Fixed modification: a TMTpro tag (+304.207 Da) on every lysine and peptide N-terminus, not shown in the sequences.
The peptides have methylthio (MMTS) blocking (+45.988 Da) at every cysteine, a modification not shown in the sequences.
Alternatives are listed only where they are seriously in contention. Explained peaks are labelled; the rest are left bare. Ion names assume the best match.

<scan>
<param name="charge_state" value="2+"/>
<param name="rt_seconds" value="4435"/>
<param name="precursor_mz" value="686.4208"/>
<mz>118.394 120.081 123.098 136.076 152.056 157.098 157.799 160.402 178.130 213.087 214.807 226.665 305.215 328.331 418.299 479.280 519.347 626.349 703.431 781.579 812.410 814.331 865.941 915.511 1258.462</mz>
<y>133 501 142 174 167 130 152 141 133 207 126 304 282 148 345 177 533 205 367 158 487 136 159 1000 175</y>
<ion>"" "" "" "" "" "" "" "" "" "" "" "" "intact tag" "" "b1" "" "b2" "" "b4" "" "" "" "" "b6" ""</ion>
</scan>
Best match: LTPSPDIIVL
Assignment confidence: 60%
Other contenders: another sequence or form - 40%

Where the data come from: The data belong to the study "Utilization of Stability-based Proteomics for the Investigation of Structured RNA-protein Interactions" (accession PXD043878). The biological material was derived from Homo sapiens. Recorded for this sample: strain: LNCaP; material: nuclear lysate. Digestion protease: trypsin. Instrument and fragmentation method: Orbitrap Exploris 480, HCD.